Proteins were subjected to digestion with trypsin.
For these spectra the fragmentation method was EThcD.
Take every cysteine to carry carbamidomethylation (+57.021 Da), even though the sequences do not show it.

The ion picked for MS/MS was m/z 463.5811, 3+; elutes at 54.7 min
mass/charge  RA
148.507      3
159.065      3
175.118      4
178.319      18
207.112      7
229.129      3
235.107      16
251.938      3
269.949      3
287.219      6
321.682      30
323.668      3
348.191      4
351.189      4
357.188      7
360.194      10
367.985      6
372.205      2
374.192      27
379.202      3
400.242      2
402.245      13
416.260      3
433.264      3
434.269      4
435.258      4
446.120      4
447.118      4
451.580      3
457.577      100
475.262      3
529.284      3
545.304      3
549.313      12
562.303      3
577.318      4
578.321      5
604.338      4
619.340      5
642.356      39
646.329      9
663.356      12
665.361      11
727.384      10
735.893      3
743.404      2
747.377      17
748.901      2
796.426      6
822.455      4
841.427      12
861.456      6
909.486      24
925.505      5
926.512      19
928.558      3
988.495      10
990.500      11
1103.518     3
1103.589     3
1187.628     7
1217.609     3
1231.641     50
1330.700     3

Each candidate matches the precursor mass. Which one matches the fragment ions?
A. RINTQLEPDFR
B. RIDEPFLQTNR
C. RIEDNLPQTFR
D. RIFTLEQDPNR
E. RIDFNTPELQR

Option E. Compare the matched b, y, c and z ions: 4 for A, 7 for B, 6 for C, 4 for D and 25 for E.

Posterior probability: 0.99
Assigned peaks: y1 (175.118); c2 (287.219); y5^2 (321.682); b5^2 (323.668); y6^2 (372.205); b6^2 (374.192); z3 (400.242); c3 (402.245); y3 (416.260); precursor-H2O^3 (457.577); z4 (529.284); y4 (545.304); c4 (549.313); y5 (642.356); b5 (646.329); c5 (663.356); z6 (727.384); y6 (743.404); b6 (747.377); z7 (841.427); c7 (861.456); z8 (988.495); c8 (990.500); z9 (1103.518); c9 (1103.589); z10+H (1217.609); c10 (1231.641)